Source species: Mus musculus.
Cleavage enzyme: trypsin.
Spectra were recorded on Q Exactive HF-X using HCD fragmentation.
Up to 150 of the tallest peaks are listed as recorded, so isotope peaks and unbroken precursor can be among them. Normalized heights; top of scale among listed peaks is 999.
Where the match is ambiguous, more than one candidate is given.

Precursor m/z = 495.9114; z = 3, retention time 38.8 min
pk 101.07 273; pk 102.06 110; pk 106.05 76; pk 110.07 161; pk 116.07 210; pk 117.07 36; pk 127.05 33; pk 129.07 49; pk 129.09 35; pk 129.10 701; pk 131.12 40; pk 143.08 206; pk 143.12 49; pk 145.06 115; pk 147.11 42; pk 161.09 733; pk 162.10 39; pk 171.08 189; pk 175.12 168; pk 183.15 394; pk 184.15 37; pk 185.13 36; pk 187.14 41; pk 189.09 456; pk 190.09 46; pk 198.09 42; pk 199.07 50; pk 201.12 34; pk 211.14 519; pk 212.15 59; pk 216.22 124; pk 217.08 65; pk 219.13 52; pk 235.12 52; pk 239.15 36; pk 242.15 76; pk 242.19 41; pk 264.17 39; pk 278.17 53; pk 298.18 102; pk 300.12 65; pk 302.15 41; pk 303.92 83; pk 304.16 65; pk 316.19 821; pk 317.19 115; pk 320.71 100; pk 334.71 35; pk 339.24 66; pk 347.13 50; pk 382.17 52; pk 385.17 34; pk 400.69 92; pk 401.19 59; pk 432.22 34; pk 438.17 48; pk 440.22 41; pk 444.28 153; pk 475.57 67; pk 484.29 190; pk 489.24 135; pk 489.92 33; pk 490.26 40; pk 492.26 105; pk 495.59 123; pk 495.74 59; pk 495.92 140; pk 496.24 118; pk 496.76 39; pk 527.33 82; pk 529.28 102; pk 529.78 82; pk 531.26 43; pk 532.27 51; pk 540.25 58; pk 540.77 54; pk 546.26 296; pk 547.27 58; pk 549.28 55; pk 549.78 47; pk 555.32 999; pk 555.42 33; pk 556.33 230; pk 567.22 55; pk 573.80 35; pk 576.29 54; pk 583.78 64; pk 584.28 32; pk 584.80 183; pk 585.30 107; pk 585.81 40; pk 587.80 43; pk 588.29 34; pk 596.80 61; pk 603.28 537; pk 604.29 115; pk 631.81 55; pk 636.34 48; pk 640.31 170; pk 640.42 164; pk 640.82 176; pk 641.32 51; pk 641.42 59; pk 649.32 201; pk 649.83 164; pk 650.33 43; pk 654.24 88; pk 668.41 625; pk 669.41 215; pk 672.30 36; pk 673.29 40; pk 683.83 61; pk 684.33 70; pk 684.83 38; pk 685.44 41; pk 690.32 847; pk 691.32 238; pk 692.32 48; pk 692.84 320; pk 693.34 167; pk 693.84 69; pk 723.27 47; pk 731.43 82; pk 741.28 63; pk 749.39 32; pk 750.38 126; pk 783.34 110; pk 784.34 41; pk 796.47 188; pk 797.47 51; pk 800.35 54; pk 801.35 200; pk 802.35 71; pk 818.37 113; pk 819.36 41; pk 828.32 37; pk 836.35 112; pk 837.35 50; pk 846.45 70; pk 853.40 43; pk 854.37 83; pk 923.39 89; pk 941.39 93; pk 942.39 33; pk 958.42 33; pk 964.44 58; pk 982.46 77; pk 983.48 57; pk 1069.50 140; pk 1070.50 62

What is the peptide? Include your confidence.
{"TSEANHDSSLKPLS": 0.99}

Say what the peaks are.
imm. E: 102.06
y1: 106.05
imm. H: 110.07
a2: 161.09
a2+i: 162.10
b2-18: 171.08
b2: 189.09
b2+i: 190.09
y2-18: 201.12
y2: 219.13
y3-18: 298.18
b3-18: 300.12
y3: 316.19
y3+i: 317.19
int(LKP): 339.24
int(ANHD): 438.17
y4: 444.28
y9^2: 492.26
y10-17^2: 540.77
y10^2: 549.28
y10^2+i: 549.78
y11-17^2: 576.29
y11^2: 584.80
y11^2+i: 585.30
y11^2+2i: 585.81
y12-18^2: 640.31
y12-17^2: 640.82
y12-17^2+i: 641.32
y12^2: 649.32
y12^2+i: 649.83
y12^2+2i: 650.33
y13-18^2: 683.83
y13-17^2: 684.33
y13-17^2+i: 684.83
y13^2: 692.84
y13^2+i: 693.34
y13^2+2i: 693.84
y7: 731.43
y8: 846.45

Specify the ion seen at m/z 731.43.
The peak at m/z 731.43 belongs to y7, i.e. the last 7 residues (SSLKPLS), charge 1+.